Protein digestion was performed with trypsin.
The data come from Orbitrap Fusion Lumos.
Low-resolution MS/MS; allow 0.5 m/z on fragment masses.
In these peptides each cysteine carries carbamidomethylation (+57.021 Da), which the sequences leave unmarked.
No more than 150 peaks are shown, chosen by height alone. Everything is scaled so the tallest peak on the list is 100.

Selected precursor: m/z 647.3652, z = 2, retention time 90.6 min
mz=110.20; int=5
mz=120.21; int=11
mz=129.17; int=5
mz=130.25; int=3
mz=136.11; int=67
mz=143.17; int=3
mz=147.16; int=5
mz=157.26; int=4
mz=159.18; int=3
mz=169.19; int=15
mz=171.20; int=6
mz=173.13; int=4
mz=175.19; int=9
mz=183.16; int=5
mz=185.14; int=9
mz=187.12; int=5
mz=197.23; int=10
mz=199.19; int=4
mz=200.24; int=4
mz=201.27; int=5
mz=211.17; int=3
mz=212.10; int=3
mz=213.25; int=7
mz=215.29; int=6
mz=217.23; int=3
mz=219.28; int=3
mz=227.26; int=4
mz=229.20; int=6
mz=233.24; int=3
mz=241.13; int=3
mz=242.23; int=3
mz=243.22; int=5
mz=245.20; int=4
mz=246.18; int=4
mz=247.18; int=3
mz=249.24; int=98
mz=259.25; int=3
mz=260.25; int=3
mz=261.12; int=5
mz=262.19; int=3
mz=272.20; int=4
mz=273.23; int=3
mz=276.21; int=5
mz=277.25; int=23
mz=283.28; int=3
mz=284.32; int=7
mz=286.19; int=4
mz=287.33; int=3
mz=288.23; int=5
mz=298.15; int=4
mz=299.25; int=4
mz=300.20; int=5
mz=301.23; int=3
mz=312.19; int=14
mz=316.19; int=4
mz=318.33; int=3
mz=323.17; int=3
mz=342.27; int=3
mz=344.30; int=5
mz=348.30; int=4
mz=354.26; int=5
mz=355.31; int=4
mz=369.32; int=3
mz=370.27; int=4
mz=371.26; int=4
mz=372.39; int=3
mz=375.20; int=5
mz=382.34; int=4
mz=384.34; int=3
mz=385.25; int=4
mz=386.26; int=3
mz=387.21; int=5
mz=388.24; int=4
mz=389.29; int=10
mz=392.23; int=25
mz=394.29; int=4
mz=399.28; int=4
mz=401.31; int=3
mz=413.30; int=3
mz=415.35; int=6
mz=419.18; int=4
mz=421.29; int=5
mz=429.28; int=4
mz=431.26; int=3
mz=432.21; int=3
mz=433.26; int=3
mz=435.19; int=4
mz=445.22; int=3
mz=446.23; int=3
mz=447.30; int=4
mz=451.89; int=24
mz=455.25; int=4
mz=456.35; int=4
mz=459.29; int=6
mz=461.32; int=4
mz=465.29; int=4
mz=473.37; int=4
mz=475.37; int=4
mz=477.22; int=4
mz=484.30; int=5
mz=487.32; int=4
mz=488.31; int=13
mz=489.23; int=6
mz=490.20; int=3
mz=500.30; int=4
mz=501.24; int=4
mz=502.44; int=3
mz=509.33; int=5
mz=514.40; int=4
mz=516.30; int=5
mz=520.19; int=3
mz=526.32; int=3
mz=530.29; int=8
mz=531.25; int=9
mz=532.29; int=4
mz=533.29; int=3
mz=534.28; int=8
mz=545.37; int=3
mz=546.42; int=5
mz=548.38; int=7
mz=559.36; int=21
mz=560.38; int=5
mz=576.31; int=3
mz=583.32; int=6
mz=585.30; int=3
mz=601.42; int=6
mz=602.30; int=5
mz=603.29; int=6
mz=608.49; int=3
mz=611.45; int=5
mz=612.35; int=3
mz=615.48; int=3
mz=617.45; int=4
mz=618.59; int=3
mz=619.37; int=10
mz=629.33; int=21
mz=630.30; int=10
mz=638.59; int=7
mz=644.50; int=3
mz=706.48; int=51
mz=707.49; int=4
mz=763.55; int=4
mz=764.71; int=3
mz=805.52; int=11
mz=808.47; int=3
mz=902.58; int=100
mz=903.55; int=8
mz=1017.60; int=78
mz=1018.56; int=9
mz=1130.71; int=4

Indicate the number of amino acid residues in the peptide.
Its length is 11 residues.

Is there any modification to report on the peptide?
No, there is none to report.

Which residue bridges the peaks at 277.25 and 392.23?
Gap of 114.98 observed, consistent with residue mass 115.03 for aspartate (D).

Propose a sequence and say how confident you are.
#1 YIDPVFAVLTR [99%]

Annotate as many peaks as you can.
* 175.19 = y(1)
* 276.21 = y(2)
* 389.29 = y(3)
* 488.31 = y(4)
* 559.36 = y(5)
* 706.48 = y(6)
* 805.52 = y(7)
* 902.58 = y(8)
* 451.89 = y(8)^2+
* 1017.60 = y(9)
* 1130.71 = y(10)
* 277.25 = b(2)
* 392.23 = b(3)
* 371.26 = y(3)-H2O
* 249.24 = a(2)
* 461.32 = a(4)
* 120.21 = Imm-F
* 707.49 = y(6) isotope
* 903.55 = y(8) isotope

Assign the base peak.
It is y(8) at m/z 902.58: the last 8 residues (PVFAVLTR), charge 1+.

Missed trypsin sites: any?
No site was missed.